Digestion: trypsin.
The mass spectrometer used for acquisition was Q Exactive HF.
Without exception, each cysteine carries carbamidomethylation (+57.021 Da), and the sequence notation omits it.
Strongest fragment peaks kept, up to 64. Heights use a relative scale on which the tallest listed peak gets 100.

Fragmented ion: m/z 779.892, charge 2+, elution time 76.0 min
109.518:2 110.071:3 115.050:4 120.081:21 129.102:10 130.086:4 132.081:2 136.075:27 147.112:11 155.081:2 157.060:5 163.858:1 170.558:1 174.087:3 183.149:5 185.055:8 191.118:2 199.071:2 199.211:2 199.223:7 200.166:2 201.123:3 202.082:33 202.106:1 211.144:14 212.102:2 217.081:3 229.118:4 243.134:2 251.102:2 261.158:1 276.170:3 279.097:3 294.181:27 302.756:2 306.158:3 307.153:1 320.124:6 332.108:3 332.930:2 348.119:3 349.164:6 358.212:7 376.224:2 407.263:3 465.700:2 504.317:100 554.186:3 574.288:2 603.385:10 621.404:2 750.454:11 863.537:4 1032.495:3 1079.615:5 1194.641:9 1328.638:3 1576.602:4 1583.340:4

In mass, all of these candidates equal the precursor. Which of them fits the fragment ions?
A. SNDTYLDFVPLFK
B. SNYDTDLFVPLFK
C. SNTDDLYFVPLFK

SNYDTDLFVPLFK, candidate B. Series b and y, matched ions: 7 for A, 10 for B and 7 for C.

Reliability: 99%
Peak assignments: {"120.08": "immonium F", "129.10": "y1-H2O", "130.09": "y1-NH3", "136.08": "immonium Y", "147.11": "y1", "174.09": "a2", "183.15": "internal PL-CO", "185.06": "b2-NH3", "199.07": "internal DT-H2O", "201.12": "internal DL-CO", "202.08": "b2", "211.14": "internal PL", "217.08": "internal DT", "229.12": "internal DL", "251.10": "internal YD-CO", "261.16": "internal LF", "276.17": "y2-H2O", "279.10": "internal YD", "294.18": "y2", "332.11": "internal DTD", "348.12": "b3-NH3", "358.21": "internal PLF", "407.26": "y3", "504.32": "y4", "603.39": "y5", "750.45": "y6", "863.54": "y7", "1079.62": "y9", "1194.64": "y10"}